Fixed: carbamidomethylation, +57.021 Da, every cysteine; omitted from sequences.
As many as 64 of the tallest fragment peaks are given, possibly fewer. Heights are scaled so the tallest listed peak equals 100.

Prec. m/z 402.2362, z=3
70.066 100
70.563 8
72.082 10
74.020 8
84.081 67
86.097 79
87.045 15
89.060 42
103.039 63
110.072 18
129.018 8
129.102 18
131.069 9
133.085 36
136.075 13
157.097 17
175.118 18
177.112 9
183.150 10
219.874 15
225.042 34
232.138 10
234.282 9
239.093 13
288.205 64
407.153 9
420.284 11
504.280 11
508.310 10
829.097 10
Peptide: no confident match
Observed mass: 1203.687 Da

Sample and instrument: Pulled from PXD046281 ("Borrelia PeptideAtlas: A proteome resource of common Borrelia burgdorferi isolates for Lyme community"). Organism(s): Borreliella burgdorferi. The sample: strain: B31-5A4; method: Q Exactive.